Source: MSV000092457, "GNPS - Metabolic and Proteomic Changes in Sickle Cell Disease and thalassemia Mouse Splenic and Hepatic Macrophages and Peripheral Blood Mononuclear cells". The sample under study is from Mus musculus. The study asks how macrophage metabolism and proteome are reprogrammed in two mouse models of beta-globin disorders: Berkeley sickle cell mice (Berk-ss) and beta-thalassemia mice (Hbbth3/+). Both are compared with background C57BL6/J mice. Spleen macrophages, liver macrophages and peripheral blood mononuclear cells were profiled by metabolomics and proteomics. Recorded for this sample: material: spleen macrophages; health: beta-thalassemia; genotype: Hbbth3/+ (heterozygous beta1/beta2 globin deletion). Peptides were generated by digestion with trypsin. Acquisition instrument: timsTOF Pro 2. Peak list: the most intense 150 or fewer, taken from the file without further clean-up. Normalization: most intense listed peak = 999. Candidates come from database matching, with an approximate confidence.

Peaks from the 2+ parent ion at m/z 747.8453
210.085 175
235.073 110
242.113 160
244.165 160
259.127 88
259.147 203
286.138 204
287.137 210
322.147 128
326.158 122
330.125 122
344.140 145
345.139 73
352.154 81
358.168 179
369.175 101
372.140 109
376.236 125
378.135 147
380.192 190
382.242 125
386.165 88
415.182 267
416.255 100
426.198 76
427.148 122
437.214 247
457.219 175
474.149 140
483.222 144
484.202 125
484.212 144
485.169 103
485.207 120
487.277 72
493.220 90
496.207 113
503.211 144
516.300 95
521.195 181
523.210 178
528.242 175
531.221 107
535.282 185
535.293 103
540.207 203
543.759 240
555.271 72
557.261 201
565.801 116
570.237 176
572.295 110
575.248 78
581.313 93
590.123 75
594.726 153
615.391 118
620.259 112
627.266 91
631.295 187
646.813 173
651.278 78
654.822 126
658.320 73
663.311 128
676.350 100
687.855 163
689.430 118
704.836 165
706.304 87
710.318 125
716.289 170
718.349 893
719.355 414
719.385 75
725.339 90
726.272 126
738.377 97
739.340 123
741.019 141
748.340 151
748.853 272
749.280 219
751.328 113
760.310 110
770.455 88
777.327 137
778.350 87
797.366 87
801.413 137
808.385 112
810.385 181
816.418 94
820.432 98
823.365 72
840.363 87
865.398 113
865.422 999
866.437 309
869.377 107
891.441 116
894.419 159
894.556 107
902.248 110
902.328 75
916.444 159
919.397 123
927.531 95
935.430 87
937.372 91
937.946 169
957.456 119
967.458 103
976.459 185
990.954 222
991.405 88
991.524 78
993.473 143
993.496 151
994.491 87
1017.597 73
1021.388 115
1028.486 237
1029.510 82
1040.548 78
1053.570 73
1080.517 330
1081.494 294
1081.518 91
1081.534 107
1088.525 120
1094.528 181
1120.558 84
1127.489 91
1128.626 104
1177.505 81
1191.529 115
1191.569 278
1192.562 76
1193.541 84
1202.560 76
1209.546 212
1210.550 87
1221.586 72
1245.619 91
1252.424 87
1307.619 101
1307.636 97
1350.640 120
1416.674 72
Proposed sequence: ADVESQFPDW[+31.9898]IR (highly likely)
PTMs: dioxidation on W10
Calculated mass: 1493.6787 Da
Protein: SUN domain-containing protein 2 (Sun2, Q8BJS4)
Position in protein: 465-476
Annotation: y5 718.349, y6 +F 865.422, y7 +Q 993.473, y8 +S 1080.517, y9 +E 1209.546, y10++ +V 654.822, b3 +ADV 286.138, b4 +E 415.182, b7 +SQF 777.327, y7-NH3 976.459, y9-H2O 1191.529, b5-H2O 484.202, b7-NH3 760.310, precursor-NH3++ 739.340, internal ESQ 345.139, y5 iso1 719.355, y8 iso1 1081.518, y9 iso1 1210.550